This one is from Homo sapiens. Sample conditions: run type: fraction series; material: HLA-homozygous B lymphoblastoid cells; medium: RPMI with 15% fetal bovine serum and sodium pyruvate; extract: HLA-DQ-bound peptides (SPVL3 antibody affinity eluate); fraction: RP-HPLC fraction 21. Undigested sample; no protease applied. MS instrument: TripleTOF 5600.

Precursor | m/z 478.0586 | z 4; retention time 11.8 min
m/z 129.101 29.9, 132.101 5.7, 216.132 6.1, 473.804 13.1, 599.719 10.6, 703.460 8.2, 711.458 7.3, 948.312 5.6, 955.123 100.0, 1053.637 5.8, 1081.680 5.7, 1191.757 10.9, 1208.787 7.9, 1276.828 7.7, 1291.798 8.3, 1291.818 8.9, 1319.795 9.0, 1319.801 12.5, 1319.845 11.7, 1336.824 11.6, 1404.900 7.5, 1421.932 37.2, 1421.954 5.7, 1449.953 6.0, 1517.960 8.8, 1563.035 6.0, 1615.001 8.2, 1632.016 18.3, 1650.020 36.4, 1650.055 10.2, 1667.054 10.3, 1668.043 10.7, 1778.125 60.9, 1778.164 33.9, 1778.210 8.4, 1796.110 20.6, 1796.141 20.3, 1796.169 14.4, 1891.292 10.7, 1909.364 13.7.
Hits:
1. KRKRIEAIRGQILSKL 90%
Modifications: none; Chemical formula: C84H157N29O21; Backbone bonds with an ion: 4 of 15; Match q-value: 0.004; Protein match: Transforming growth factor beta-1 proprotein (TGFB1, P01137); Position in protein: 42-57; Organism: Homo sapiens
Ions assigned: 132.101 y1, 473.804 parent-NH3^4, 1081.680 y10-NH3, 1191.757 b10-NH3, 1208.787 b10, 1319.801 b11-NH3, 1336.824 b11, 1632.016 b14-H2O, 1650.020 b14, 1778.125 b15